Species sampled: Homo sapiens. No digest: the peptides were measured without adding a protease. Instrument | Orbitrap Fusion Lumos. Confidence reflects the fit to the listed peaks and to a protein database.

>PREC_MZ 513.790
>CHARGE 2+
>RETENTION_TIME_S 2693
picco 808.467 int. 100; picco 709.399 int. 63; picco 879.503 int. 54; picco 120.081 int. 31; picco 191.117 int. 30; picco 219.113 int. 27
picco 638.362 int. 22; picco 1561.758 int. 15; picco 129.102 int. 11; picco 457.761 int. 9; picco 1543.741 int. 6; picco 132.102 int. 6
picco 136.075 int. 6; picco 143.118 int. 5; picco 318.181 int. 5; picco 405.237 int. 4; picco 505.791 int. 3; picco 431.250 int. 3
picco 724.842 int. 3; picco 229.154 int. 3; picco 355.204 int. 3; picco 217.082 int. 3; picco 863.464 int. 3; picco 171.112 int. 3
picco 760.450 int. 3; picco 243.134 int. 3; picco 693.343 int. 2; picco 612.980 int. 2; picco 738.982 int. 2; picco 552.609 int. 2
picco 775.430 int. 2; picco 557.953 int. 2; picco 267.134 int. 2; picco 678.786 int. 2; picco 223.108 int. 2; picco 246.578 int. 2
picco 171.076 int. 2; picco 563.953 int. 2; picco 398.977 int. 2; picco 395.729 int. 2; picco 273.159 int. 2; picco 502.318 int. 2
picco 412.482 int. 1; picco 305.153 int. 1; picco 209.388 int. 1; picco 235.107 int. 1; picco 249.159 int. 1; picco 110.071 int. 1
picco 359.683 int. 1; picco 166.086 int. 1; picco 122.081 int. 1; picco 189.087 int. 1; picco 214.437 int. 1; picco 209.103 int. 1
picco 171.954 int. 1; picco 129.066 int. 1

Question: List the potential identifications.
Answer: FAVASRKTF
Confidence in the match: confident
Close rivals: none close

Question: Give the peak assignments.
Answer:
m/z 166.086: y1
m/z 267.134: y2
m/z 638.362: y5
m/z 709.399: y6
m/z 355.204: y6^2+
m/z 808.467: y7
m/z 879.503: y8
m/z 219.113: b2
m/z 318.181: b3
m/z 760.450: b7
m/z 431.250: b8^2+
m/z 395.729: y7-18^2+
m/z 191.117: a2
m/z 143.118: internal AV-28
m/z 171.112: internal AV
m/z 120.081: imm. F

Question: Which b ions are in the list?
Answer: b2, b3, b7 and b8.

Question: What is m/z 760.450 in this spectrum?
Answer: Peak at m/z 760.450, assigned b7: the first 7 residues (FAVASRK), charge 1+.

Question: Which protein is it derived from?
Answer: Protein disulfide-isomerase A3 (PDIA3, P30101), residues 299 to 307.